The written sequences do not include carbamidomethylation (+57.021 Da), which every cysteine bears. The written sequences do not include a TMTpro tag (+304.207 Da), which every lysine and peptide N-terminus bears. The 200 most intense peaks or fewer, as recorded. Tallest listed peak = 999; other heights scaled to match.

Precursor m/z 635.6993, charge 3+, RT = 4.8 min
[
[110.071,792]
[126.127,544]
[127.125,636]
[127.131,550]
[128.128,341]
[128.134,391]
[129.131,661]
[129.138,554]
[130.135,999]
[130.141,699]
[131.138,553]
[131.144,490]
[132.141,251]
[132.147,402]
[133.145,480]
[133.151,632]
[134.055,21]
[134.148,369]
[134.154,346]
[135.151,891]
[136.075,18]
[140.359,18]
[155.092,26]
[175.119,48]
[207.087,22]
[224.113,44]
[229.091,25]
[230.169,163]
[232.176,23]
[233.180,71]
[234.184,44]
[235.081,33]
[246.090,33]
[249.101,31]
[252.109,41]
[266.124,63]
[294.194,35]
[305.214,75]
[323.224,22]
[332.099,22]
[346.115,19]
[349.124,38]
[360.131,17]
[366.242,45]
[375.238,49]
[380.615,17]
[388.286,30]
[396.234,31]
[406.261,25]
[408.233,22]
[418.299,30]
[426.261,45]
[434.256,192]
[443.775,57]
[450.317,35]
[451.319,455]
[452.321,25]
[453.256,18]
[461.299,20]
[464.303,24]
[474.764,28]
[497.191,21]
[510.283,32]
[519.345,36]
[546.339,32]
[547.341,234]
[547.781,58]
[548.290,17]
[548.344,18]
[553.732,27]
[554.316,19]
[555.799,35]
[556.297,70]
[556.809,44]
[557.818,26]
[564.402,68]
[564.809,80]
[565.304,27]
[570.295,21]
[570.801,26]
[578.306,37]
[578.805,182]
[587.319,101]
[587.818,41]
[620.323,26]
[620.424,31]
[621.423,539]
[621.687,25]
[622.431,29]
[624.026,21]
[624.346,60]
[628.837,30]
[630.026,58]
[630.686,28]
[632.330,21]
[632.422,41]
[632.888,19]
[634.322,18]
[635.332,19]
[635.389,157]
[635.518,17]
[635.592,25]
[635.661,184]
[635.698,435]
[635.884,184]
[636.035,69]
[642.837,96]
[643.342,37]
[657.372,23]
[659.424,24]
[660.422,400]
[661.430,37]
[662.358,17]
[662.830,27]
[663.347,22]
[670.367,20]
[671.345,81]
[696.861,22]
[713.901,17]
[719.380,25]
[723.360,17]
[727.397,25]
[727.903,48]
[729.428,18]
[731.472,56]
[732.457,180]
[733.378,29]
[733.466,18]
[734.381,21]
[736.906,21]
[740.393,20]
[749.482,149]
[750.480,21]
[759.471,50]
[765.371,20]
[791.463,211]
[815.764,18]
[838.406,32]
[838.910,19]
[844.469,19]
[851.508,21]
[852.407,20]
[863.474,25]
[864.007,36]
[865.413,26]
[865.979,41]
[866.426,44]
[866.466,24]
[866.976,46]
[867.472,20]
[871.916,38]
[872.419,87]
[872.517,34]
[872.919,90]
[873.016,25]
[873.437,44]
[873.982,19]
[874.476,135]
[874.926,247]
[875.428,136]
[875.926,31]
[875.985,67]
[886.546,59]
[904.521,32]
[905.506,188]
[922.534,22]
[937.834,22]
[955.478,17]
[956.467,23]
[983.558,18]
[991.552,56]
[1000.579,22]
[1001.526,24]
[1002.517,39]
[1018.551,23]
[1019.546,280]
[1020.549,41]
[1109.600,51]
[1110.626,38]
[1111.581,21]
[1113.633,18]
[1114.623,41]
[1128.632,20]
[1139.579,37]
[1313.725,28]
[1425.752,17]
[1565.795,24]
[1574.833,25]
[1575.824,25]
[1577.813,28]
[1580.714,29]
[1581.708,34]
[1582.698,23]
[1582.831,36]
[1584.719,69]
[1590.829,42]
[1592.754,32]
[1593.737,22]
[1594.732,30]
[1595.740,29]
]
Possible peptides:
1) ELLMNNHQGIK (confidence 99%)
Mods: only the fixed ones
Chemical formula: C71[13C]14H143N19[15N]4O23S
Precursor mass error: -2.0 ppm
Matched intensity: 76%
Cleavages seen: 10 of 10
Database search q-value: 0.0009
From protein: Spectrin beta chain, non-erythrocytic 1 (SPTBN1, Q01082)
Location: 1947-1957
Observed mass: 1904.076 Da
Specificity: one end was not made by the enzyme
Peak labels: imm. H = 110.071, reporter ion = 126.127, reporter ion = 127.125, reporter ion = 127.131, reporter ion = 128.128, reporter ion = 128.134, reporter ion = 129.131, reporter ion = 129.138, reporter ion = 130.135, reporter ion = 130.141, reporter ion = 131.138, reporter ion = 131.144, reporter ion = 132.141, reporter ion = 132.147, reporter ion = 133.145, reporter ion = 133.151, reporter ion = 134.148, reporter ion = 134.154, reporter ion = 135.151, NH-CO internal = 224.113, NN internal = 229.091, MN internal = 246.090, NH internal = 252.109, HQ internal = 266.124, cleaved tag = 305.214, MNN internal = 360.131, a1 = 406.261, b1 = 434.256, y5++ = 443.775, y1 = 451.319, y1 iso1 = 452.321, MNNH internal = 497.191, a2 = 519.345, b2 = 547.341, b2 iso1 = 548.344, y2 = 564.402, b7-NH3++ = 570.295, b7-NH3++ iso1 = 570.801, b7++ = 578.805, y3 = 621.423, y3 iso1 = 622.431, precursor-NH3+++ = 630.026, a3 = 632.422, precursor+++ = 635.698, precursor+++ iso1 = 636.035, b8++ = 642.837, b8++ iso1 = 643.342, b3 = 660.422, b3 iso1 = 661.430, b9-NH3++ = 662.830, b9++ = 671.345, b10-NH3++ = 719.380, y10-NH3++ = 727.903, y4-H2O = 731.472, y4-NH3 = 732.457, y4-NH3 iso1 = 733.466, y4 = 749.482, y4 iso1 = 750.480, b4 = 791.463, y5 = 886.546, b5 = 905.506, y6-NH3 = 983.558, a6 = 991.552, y6 = 1000.579, b6-H2O = 1001.526, b6-NH3 = 1002.517, b6 = 1019.546, b6 iso1 = 1020.549, y7 = 1114.623, b7-NH3 = 1139.579

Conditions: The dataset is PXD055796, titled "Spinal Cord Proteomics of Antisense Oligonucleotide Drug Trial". The sample was obtained from Homo sapiens. Recorded for this sample: run type: fraction series; material: spinal cord tissue; extract: high-pH reversed-phase peptide fraction; fraction: 05. Proteins were cut into peptides with trypsin. The measurements used Orbitrap Astral as the mass spectrometer and HCD for fragmentation.